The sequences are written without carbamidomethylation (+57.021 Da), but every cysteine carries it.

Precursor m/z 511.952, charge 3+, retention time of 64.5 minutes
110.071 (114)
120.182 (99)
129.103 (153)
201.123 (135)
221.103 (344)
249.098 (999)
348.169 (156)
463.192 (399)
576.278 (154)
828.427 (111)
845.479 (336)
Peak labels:
110.071 → imm. H
129.103 → y1-H2O
221.103 → a2
249.098 → b2
348.169 → b3
463.192 → b4
576.278 → b5
845.479 → y7
Proposed sequence: [Gln->pyro-Glu]-QHVDLIDDALKRK (90%)
Mods: cyclisation to pyroglutamate on the N-terminus; Theoretical neutral mass: 1532.8311 Da; Share of listed intensity explained: 89%; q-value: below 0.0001; From protein: Ribosome recycling factor (frr, A0ACD4B1T8); Position in protein: 165-177; Neutral mass: 1532.834 Da

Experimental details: The biological source of the sample is Microbacterium sp. Sample conditions: strain: Viu2A. Proteins were proteolysed with trypsin. Data acquired on Q Exactive HF.